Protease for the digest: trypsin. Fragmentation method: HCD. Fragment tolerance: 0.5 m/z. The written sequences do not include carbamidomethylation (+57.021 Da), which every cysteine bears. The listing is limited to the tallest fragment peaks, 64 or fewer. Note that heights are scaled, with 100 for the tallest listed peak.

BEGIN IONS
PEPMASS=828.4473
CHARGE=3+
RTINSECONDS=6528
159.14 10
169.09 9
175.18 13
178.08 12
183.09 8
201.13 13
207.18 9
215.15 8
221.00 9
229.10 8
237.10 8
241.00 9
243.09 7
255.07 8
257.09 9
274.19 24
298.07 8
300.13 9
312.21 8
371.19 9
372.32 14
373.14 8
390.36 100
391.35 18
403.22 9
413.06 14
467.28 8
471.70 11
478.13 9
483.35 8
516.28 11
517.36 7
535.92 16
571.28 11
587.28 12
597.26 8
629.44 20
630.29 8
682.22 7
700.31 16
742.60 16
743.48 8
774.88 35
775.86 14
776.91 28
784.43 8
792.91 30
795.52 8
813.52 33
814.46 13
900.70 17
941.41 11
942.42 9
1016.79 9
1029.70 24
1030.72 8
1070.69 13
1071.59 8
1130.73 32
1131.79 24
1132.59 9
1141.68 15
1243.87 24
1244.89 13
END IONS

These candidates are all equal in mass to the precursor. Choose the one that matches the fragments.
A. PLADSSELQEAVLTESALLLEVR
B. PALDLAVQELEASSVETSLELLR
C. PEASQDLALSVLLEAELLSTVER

The answer is A, PLADSSELQEAVLTESALLLEVR.

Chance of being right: 0.99
Matched peaks: [(175.18, "y1"), (274.19, "y2"), (403.22, "y3"), (516.28, "y4"), (571.28, "b6 or b11++"), (629.44, "y5"), (630.29, "y5 isotope"), (700.31, "b7"), (742.60, "y6"), (743.48, "y6 isotope"), (813.52, "b8"), (814.46, "b8 isotope"), (900.70, "y8"), (941.41, "b9"), (1029.70, "y9"), (1030.72, "y9 isotope"), (1070.69, "b10"), (1071.59, "b10 isotope"), (1130.73, "y10"), (1131.79, "y10 isotope"), (1141.68, "b11"), (1243.87, "y11"), (1244.89, "y11 isotope")]